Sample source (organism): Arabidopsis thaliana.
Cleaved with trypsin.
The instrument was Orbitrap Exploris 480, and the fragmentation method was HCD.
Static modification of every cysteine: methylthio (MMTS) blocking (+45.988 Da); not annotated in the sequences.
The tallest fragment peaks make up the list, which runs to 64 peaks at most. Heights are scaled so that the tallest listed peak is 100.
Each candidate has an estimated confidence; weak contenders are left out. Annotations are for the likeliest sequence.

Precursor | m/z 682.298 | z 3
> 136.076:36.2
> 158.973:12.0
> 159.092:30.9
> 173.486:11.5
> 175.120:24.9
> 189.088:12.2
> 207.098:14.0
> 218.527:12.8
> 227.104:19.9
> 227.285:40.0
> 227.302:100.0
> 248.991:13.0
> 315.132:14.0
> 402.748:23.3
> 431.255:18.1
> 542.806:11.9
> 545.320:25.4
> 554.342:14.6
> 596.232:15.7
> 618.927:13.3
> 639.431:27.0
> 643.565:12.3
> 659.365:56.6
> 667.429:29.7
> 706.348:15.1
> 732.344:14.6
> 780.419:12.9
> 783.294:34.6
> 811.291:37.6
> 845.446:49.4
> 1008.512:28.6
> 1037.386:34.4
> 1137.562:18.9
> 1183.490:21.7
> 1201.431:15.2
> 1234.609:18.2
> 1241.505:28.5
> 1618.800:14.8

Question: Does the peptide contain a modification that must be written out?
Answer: No, none.

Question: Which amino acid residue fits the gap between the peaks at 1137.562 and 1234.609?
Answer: The gap equals 97.047 and corresponds to proline (P), which has a residue mass of 97.053.

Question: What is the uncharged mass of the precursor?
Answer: The calculation (m/z − 1.00728) × 3 returns 2043.872 Da.

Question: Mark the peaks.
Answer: y1 at 175.120; y4 at 545.320; y5 at 659.365; y6 at 845.446; y7 at 1008.512; y8 at 1137.562; y9 at 1234.609; b6 at 811.291; b8 at 1037.386; a6 at 783.294; immonium Y at 136.076; immonium W at 159.092

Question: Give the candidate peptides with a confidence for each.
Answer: RDFCNEPEYWNWLAR, near certain